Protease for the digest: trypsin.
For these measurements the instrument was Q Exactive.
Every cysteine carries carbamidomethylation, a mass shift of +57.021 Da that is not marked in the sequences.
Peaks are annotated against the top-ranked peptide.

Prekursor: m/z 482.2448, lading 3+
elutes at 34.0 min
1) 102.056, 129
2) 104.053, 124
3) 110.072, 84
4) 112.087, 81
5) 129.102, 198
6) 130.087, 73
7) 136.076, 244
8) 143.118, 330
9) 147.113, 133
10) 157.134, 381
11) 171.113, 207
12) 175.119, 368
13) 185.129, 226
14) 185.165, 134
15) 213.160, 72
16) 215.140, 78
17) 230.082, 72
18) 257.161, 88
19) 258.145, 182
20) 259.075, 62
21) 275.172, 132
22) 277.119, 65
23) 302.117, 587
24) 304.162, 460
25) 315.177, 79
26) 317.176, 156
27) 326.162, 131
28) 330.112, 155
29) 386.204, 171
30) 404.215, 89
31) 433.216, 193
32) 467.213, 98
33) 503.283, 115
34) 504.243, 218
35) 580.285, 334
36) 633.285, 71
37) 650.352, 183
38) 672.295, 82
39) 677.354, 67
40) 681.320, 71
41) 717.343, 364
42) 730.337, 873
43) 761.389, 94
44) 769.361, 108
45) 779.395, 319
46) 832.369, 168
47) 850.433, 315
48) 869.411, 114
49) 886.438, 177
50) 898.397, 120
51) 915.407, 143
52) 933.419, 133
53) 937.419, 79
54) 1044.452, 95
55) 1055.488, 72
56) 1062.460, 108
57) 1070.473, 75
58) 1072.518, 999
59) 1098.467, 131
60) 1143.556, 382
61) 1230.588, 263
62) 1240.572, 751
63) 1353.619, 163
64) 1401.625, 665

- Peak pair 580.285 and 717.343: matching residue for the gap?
  With a residue mass of 137.059, histidine (H) matches the gap of 137.058.

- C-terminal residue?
  R (arginine).

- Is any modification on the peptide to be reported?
  Yes, the peptide has deamidation on N7.

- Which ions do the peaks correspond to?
  175.119	y1+
433.216	y4+
580.285	y5+
717.343	y6+
832.369	y7+
933.419	y8+
467.213	y8++
1062.460	y9+
171.113	b2+
915.407	y8-H2O+
1044.452	y9-H2O+
143.118	a2+
102.056	E immonium
110.072	H immonium
112.087	R-NH3 immonium

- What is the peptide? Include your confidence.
  AVVLETN[+0.9840]HFSGNR
Probability: 99%

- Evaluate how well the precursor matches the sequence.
  The theoretical value, m/z 482.2442, yields a relative error of +1.3 ppm.